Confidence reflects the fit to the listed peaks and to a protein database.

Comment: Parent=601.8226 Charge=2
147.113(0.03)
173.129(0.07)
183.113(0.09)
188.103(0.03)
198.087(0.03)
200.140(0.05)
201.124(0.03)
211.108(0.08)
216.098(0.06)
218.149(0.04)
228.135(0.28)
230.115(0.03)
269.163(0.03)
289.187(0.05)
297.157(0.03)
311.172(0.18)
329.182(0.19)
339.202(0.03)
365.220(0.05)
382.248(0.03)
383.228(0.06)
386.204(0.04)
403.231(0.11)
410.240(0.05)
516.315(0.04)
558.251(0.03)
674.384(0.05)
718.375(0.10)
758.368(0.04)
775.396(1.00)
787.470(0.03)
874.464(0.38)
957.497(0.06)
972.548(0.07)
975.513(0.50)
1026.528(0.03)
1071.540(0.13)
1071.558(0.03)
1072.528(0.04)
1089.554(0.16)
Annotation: [(147.113, "y1 +K"), (218.149, "y2 +A"), (289.187, "y3 +A"), (403.231, "y4 +N"), (516.315, "y5 +I"), (718.375, "y7 +DS"), (775.396, "y8 +G"), (874.464, "y9 +V"), (975.513, "y10 +T"), (1089.554, "y11 +N"), (228.135, "b2 +IN"), (329.182, "b3 +T"), (201.124, "y2-NH3"), (386.204, "y4-NH3"), (758.368, "y8-NH3"), (957.497, "y10-H2O"), (1071.540, "y11-H2O"), (1072.528, "y11-NH3"), (211.108, "b2-NH3"), (311.172, "b3-H2O"), (410.240, "b4-H2O"), (200.140, "a2"), (188.103, "int(NT-CO)"), (198.087, "int(NT-H2O)"), (216.098, "int(NT)")]
Top hit: INTVGDSINAAK
Assignment confidence: 99%
Modified residues: none
Formula: C50H87N15O19
Precursor mass error: +0.3 ppm
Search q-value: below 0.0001
Protein: WD repeat-containing protein 61 isoform X2 (LOC113503531, A0A7E5WLY9)
Taxon: Trichoplusia ni
Order taken from the database: D6-S7

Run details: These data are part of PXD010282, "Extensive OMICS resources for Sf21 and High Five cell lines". The study's record names Spodoptera frugiperda and Trichoplusia ni. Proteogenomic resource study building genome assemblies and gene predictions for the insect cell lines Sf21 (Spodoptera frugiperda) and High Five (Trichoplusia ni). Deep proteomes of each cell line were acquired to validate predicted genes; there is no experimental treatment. Recorded for this sample: strain: High Five; material: cells; extract: tryptic peptides, high pH reversed-phase prefractionated; method: MaxQuant Andromeda peak list, HCD FTMS. Protein digestion was performed with trypsin. Fragment m/z values are singly charged equivalents where a charge could be assigned, and as recorded otherwise.